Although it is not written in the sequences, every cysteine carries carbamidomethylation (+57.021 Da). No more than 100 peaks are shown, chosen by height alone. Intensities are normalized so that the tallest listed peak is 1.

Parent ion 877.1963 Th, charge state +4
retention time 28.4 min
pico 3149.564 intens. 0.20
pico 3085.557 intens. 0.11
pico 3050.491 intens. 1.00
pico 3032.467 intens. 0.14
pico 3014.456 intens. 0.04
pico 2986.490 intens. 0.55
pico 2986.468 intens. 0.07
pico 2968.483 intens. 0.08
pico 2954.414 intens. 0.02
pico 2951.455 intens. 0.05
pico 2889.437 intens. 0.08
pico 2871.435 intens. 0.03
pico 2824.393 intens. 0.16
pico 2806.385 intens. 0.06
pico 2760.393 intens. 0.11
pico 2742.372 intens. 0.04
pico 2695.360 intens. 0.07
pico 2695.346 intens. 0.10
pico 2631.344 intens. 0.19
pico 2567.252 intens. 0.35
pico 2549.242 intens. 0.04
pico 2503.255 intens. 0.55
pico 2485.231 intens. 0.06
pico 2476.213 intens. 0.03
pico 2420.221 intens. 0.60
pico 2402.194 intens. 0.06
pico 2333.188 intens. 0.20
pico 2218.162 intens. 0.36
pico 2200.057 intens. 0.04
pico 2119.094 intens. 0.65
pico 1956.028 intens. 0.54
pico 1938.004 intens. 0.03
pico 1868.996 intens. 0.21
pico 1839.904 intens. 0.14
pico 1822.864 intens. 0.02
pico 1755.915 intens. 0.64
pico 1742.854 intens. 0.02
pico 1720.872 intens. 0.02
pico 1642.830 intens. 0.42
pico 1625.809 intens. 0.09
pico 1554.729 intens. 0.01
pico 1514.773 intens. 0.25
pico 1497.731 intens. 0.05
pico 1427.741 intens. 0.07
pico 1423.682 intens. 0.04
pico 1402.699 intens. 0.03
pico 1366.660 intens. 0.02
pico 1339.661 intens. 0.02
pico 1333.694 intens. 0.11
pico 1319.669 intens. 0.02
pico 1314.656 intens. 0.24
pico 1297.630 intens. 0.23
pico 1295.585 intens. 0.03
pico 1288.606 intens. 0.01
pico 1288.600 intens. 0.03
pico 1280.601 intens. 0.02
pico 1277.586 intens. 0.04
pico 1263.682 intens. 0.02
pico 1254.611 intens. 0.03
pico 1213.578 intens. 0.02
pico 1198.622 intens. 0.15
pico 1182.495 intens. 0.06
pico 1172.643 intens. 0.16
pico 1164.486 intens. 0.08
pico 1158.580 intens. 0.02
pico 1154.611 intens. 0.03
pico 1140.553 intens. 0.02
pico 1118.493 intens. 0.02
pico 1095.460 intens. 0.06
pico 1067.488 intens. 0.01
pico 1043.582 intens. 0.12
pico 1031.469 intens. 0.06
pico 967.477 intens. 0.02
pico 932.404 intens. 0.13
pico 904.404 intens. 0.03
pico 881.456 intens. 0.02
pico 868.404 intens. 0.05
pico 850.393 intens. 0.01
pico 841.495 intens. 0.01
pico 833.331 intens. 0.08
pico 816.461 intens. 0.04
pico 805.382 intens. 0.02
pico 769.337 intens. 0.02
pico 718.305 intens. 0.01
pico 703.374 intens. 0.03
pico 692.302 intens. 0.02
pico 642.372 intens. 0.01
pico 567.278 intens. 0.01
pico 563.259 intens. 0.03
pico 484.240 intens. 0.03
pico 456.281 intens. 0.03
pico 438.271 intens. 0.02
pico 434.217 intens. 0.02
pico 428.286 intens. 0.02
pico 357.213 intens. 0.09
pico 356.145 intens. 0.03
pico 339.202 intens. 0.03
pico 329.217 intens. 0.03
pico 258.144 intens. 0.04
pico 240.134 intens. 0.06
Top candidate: ASVVVPEEKM[Oxidation]SDVYSILQSIPQRQIEEMQR
Posterior probability: 99%
Modified residues: oxidation on M10
Elemental formula: C150H249N41O51S2
Monoisotopic mass: 3504.7593 Da
Precursor mass error: -0.9 ppm
Backbone bonds with an ion: 21 of 29
Protein's organism: Homo sapiens
Neutral mass: 3504.756 Da
Stretches of unproven order: A1-V3, P6-E7, P21-Q24, M28-R30
Explained peaks: 240.134 b3-H2O+; 258.144 b3+; 329.217 a4+; 339.202 b4-H2O+; 356.145 internal PEE; 357.213 b4+; 428.286 a5+; 434.217 y3+; 438.271 b5-H2O+; 456.281 b5+; 484.240 internal PEEK; 563.259 y4+; 692.302 y5+; 718.305 internal PEEKM[Oxidation]S; 805.382 y6+; 1158.580 y19-NH3++; 1288.606 b12+; 1297.630 y10-NH3+; 1314.656 y10+; 1339.661 y22-NH3++; 1427.741 y11+; 1514.773 y12+; 1625.809 y13-NH3+; 1642.830 y13+; 1755.915 y14+; 1868.996 y15+; 1938.004 y16-H2O+; 1956.028 y16+; 2119.094 y17+; 2218.162 y18+; 2333.188 y19+; 2402.194 y20-H2O+; 2420.221 y20+; 2503.255 y21-CH4SO+; 2549.242 y21-H2O+; 2567.252 y21+; 2631.344 y22-CH4SO+; 2695.360 y22+; 2760.393 y23-CH4SO+; 2806.385 y23-H2O+; 2824.393 y23+; 2889.437 y24-CH4SO+; 2986.490 y25-CH4SO+; 3032.467 y25-H2O+; 3050.491 y25+; 3085.557 y26-CH4SO+; 3149.564 y26+

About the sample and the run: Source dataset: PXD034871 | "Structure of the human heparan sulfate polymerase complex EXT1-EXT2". The sample material stems from Homo sapiens. The sample: strain: FreeStyle 293-F; material: purified recombinant protein complex (EXT1-EXT2); genotype: co-expression of N-terminally truncated EXT1 and EXT2 (His-tagged, secreted); extract: in-gel trypsin digest. Cleavage enzyme: trypsin. The peptides were measured on Q Exactive.